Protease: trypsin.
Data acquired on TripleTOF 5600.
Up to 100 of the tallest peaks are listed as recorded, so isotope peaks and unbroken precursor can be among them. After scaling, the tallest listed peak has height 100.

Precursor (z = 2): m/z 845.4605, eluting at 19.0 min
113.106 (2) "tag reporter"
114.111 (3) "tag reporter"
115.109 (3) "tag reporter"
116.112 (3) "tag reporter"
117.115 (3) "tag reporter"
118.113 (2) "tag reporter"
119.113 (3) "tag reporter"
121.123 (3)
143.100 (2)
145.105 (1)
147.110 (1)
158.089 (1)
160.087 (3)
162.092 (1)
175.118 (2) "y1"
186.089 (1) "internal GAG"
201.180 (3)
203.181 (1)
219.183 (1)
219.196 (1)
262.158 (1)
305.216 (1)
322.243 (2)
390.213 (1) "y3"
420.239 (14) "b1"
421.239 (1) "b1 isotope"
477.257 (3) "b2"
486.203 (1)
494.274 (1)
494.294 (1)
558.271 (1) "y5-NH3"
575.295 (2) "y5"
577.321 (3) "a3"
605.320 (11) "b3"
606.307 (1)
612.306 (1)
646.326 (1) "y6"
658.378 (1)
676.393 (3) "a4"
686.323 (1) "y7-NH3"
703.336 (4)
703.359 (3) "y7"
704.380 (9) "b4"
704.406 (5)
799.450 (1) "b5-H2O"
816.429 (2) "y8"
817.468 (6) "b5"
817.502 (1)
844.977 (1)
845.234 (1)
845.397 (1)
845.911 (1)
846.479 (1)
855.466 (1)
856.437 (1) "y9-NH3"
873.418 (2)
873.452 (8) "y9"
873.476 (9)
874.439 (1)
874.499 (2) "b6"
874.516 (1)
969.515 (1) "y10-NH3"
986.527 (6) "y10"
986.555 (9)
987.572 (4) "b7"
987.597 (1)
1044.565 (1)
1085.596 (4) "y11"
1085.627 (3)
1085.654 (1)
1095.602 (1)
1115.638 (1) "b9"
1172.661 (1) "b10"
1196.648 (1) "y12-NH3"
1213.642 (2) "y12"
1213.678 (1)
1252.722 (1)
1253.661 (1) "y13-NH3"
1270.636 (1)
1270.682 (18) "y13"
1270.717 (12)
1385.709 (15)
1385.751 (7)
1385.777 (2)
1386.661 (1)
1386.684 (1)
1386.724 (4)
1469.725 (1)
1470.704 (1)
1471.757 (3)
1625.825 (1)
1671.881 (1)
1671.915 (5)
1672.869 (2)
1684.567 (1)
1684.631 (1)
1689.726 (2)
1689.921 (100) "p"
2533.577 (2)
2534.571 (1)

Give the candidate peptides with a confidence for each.
(+304.21)-DGQVIGIGAGQQSR (confidence 0.99)

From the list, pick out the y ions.
y1, y3, y5, y6, y7, y8, y9, y10, y11, y12 and y13.

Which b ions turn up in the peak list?
b1, b2, b3, b4, b5, b6, b7, b9 and b10.

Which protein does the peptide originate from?
Bifunctional purine biosynthesis protein ATIC (Atic, Q9CWJ9), residues 438 to 451.

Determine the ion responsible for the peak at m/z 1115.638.
m/z 1115.638: b9, the first 9 residues (DGQVIGIGA), charge 1+.